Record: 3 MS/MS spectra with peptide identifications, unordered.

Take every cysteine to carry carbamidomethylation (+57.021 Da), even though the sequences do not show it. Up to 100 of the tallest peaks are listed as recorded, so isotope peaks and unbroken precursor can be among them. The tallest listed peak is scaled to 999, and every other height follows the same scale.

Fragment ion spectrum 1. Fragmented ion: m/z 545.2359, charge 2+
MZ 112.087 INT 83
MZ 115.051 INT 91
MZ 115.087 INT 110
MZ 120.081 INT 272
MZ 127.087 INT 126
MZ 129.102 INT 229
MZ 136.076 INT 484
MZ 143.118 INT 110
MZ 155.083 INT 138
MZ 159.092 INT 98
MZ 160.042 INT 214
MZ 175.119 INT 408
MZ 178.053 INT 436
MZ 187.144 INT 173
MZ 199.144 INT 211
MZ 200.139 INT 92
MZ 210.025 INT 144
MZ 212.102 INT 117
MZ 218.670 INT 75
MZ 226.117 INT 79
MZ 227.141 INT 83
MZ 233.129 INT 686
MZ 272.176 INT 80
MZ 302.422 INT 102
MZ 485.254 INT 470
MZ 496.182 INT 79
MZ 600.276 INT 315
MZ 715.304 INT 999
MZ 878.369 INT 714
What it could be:
* GGPYDDYFR [99%]
Peaks accounted for: imm R-NH3 at 112.09 | b2 at 115.05 | imm F at 120.08 | int. GP-CO at 127.09 | imm Y at 136.08 | int. GP at 155.08 | y1 at 175.12 | b3 at 212.10 | y3 at 485.25 | y4 at 600.28 | y5 at 715.30 | y6 at 878.37

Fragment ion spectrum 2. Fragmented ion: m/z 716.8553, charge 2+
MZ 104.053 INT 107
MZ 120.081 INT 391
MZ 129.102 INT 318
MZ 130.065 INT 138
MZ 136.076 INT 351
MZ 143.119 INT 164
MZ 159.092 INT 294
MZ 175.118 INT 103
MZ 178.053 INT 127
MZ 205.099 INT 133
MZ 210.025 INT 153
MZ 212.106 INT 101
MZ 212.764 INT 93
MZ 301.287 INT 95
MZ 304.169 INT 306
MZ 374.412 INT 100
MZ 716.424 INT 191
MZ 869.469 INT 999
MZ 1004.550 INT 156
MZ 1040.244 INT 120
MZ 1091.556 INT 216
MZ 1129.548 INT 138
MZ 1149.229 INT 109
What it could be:
* FGVMEPNISPWR [90%]
Peaks accounted for: imm M at 104.05 | imm F at 120.08 | imm W at 159.09 | y1 at 175.12 | b2 at 205.10 | int. PN at 212.11 | b3 at 304.17 | y7 at 869.47 | y9 at 1129.55

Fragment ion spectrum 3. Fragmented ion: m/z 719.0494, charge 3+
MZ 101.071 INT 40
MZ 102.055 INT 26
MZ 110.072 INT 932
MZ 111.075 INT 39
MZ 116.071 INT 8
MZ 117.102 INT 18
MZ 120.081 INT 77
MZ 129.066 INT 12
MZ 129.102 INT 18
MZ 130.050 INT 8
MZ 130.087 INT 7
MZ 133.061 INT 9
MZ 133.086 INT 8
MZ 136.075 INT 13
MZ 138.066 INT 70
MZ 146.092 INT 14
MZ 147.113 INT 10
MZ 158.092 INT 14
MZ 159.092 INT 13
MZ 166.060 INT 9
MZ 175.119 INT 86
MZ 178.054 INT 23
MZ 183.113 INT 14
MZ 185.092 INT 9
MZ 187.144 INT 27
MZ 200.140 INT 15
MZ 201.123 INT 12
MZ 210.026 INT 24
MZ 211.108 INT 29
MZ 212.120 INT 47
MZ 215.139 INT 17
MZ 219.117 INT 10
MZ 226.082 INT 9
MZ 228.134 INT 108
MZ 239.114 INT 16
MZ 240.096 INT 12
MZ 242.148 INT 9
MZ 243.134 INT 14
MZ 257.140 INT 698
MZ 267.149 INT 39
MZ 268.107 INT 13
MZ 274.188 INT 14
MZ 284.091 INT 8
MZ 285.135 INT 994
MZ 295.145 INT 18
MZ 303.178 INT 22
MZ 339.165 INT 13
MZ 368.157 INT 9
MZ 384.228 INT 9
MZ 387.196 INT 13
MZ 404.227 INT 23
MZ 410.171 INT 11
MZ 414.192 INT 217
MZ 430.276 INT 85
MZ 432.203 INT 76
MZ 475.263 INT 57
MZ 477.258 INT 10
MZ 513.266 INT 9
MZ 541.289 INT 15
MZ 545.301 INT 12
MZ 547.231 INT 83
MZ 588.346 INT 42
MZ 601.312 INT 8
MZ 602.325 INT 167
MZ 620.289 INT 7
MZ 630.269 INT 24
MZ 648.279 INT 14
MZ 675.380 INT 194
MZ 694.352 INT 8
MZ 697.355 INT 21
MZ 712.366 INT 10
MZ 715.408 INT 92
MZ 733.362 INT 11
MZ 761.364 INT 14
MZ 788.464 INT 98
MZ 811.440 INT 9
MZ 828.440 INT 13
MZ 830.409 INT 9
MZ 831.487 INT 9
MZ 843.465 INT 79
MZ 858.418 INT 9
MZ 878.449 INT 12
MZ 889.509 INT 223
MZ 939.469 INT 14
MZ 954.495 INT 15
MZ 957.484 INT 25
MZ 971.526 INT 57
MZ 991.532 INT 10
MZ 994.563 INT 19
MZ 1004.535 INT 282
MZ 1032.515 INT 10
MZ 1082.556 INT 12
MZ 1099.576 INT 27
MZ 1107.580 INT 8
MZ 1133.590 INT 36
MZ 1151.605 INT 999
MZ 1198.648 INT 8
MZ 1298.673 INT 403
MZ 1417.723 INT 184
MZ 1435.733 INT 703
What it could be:
* VQGVETTLEVQQQLGDGVVR [90%]
Peaks accounted for: imm Q at 101.07 | imm E at 102.06 | y1-NH3 at 158.09 | y1 at 175.12 | a2 at 200.14 | b2-NH3 at 211.11 | b2 at 228.13 | b3-H2O at 267.15 | y2 at 274.19 | b4 at 384.23 | y4 at 430.28 | y9-H2O²⁺ at 477.26 | b5 at 513.27 | y10-H2O²⁺ at 541.29 | y5 at 545.30 | y6 at 602.33 | b7-H2O at 697.36 | y7 at 715.41 | b8 at 828.44 | y8 at 843.47 | b9-H2O at 939.47 | y9-NH3 at 954.50 | b9 at 957.48 | y9 at 971.53 | y10-NH3 at 1082.56 | y10 at 1099.58 | y11 at 1198.65

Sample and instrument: Proteolysis was carried out with trypsin. Note that the instrument was Orbitrap Fusion. The peak lists were processed by MaxQuant, which moves fragments of known charge to their 1+ m/z.